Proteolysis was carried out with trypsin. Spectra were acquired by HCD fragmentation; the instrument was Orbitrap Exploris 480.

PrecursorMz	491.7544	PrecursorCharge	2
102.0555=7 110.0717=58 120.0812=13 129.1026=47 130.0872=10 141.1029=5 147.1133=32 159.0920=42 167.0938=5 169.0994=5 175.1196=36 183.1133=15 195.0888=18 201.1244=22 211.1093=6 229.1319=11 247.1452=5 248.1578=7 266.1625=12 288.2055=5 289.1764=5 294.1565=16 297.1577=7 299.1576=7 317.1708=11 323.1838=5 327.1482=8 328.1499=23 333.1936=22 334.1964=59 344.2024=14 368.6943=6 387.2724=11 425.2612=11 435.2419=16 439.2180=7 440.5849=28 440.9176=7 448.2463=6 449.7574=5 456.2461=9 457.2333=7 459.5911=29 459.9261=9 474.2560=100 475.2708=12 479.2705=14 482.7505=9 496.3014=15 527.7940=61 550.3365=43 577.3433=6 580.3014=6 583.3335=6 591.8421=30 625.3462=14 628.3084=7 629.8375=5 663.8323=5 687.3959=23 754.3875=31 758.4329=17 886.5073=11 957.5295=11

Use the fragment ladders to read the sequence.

From precursor m/z 491.7544 and charge 2+, the neutral mass comes to 981.494 Da.

In the y series, reading runs from the C-terminus and begins at water plus a proton (19.018):
y1 175.1196: +156.1018 = R
y2 288.2055: +113.0859 = L/I
y3 425.2612: +137.0557 = H
y4 496.3014: +71.0402 = A
y5 625.3462: +129.0448 = E
y6 754.3875: +129.0413 = E
Gap between the last y ion and the whole peptide (MH+): 228.11 = a gap that could be D + L/I, or E + V

Combined: <228.11>EEAHLR. These steps give only the mass of each gap. Each L may be isoleucine.

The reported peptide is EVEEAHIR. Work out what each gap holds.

The gap of 228.11 is EV, calculated 228.111.
The whole peptide comes to 981.488 Da, against 981.494 measured.

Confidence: very strong
Ions assigned:
ion	m/z
y1	175.1196
y2	288.2055
y3	425.2612
y4	496.3014
y5	625.3462
y6	754.3875
y4-NH3	479.2705
y6-H2O++	368.6943
b2-H2O	211.1093
a1	102.0555
a2	201.1244
parent-H2O++	482.7505
H immonium	110.0717